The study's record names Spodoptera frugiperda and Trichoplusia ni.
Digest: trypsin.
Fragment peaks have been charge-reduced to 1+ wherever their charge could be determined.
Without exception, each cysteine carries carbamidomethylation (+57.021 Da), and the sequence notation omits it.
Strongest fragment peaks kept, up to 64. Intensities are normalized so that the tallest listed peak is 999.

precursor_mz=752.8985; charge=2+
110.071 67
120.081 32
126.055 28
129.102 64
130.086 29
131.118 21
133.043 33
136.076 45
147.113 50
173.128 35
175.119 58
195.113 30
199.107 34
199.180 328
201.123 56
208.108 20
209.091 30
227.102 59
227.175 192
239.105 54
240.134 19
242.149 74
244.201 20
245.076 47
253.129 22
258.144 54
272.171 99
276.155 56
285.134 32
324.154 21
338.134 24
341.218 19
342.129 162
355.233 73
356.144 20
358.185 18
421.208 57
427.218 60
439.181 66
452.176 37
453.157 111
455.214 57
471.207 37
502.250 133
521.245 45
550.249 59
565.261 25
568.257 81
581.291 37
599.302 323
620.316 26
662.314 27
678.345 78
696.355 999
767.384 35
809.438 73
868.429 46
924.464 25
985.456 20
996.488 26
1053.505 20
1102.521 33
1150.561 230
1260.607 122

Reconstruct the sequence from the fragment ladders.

The precursor has m/z 752.8985 and charge 2+, which gives a neutral mass of 1503.782 Da.

Beginning at water plus a proton (19.018), read the y ions from the C-terminus:
y1 147.113: +128.095 = K
y2 276.155: +129.042 = E
y4 502.250: +226.095 = a gap, perhaps E + P
y5 599.302: +97.052 = P
y 924.464: +325.162 = a stretch of undetermined residues
y 1053.505: +129.041 = E
y 1150.561: +97.056 = P
MH+ - last y ion: 354.23 = a stretch of undetermined residues

b ladder from the N-terminus, baseline proton = 1.007:
b2 227.175: +226.168 = maybe L/I + L/I
b3 355.233: +128.058 = Q
b 696.355: +341.122 = a stretch of undetermined residues
b 809.438: +113.083 = L/I

From b 696.355, y 924.464 and the neutral mass: 115.02 = D
From b 809.438, y 599.302 and the neutral mass: 97.06 = P

So far the sequence reads <226.168>QPEDLPP<226.095>EK, with masses in place of the unread parts. Leu and Ile weigh the same, so both are written L.

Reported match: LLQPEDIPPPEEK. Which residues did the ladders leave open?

226.168 Da is LL, whose residues add up to 226.168.
226.095 Da is PE, whose residues add up to 226.095.
The whole peptide comes to 1503.782 Da, against 1503.782 measured.

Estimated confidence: 0.99
Assigned peaks: 129.102 y1-18, 130.086 y1-17, 147.113 y1, 195.113 internal PP, 199.107 internal PE-28, 199.180 a2, 209.091 internal PE-18, 227.102 internal PE, 227.175 b2, 242.149 internal LQ, 245.076 internal ED, 258.144 y2-18, 276.155 y2, 324.154 internal PPE, 338.134 internal PEE-18, 342.129 internal PED, 355.233 b3, 356.144 internal PEE, 421.208 internal PPPE, 455.214 internal PEDI, 502.250 y4, 550.249 internal PPPEE, 581.291 y5-18, 599.302 y5, 678.345 b6-18, 696.355 b6, 809.438 b7, 924.464 y8, 1053.505 y9, 1150.561 y10, 1260.607 y11-18